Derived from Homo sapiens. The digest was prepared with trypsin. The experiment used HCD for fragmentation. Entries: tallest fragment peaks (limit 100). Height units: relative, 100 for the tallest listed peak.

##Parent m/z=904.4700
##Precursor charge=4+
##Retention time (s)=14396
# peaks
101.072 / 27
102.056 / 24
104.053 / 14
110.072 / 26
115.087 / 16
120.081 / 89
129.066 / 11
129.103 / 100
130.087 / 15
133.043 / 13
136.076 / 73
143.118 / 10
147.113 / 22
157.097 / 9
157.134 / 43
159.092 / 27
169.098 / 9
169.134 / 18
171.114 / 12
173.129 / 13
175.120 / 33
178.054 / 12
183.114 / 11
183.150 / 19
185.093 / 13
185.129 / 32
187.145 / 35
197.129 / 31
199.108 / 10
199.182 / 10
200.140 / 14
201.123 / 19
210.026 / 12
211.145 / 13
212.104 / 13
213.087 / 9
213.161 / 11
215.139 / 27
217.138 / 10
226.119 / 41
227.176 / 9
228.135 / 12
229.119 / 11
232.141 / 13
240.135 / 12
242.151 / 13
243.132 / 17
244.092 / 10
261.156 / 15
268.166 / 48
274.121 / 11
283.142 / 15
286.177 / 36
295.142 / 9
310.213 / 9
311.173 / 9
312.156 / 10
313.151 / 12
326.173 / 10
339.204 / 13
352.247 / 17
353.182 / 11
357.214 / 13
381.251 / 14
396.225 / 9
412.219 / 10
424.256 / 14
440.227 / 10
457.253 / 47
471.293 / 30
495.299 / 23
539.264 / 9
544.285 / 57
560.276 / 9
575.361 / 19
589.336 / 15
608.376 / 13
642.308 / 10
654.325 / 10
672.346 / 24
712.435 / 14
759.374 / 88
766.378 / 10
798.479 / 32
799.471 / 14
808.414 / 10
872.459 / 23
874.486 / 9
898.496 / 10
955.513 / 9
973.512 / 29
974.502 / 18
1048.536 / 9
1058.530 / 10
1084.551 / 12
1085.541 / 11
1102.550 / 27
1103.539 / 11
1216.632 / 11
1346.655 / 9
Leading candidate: AITIAGVPQ[Deamidated]SVTEC[Carbamidomethyl]VKQIC[Carbamidomethyl]LVMLETLSQSPQGR, tentative or AITIAGVPQSVTEC[Carbamidomethyl]VKQ[Deamidated]IC[Carbamidomethyl]LVMLETLSQSPQGR, doubtful or AITIAGVPQSVTEC[Carbamidomethyl]VKQIC[Carbamidomethyl]LVMLETLSQSPQGR via the M+1 peak, doubtful
Protein: Poly(rC)-binding protein 1 (PCBP1, Q15365); Location: 145-177; Neutral mass: 3613.851 Da
Fragment assignments, taking the likeliest candidate:
101.072	Q immonium
102.056	E immonium
104.053	M immonium
133.043	C(cam) immonium
157.134	a2
175.120	y1
185.129	b2
228.135	int(AGV)
232.141	y2
242.151	int(IAG)
268.166	b3-18
283.142	int(PQG)
286.177	b3
295.142	int(QSP-18)
313.151	int(QSP)
326.173	int(VPQ[Deamidated])
381.251	b4-18
440.227	y4-17
457.253	y4
544.285	y5
608.376	b7-18
672.346	y6
759.374	y7
872.459	y8
973.512	y9
1102.550	y10